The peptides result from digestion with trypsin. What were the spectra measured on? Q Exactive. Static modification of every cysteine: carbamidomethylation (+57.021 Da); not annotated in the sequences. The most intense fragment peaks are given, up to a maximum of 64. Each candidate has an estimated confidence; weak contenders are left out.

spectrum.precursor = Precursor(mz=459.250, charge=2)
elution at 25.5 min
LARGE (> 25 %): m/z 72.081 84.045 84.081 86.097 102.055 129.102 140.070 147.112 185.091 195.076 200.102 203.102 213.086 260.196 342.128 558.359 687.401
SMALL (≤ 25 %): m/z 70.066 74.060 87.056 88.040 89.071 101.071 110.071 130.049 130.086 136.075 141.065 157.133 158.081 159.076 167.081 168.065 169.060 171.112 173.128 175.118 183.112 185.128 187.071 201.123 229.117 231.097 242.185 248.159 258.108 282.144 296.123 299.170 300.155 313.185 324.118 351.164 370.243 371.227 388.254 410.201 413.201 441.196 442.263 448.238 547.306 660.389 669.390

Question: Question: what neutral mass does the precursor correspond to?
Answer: Subtract 1.00728 from the m/z and multiply the result by 2: 916.485 Da.

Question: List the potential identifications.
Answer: ADALVAETK
Assignment confidence: 0.95
Runners-up: none in contention

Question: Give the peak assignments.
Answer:
imm. V: 72.08
imm. T: 74.06
imm. E-H2O: 84.05
imm. K-NH3: 84.08
imm. L/I: 86.10
imm. D: 88.04
imm. E: 102.06
y1-H2O+: 129.10
y1-NH3+: 130.09
y1+: 147.11
a2+: 159.08
b2-H2O+: 169.06
b2+: 187.07
y2+: 248.16
b3+: 258.11
int(DAL): 300.16
y4+: 448.24
y5+: 547.31
y6+: 660.39

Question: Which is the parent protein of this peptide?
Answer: PYD and CARD domain containing (LOC115567534, A0A671Y652), residues 78 to 86.

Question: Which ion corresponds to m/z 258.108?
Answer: The ion b3+ accounts for m/z 258.108: the first 3 residues (ADA), charge 1+.

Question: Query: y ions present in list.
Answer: y1, y2, y4, y5 and y6.

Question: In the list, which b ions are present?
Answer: b2 and b3.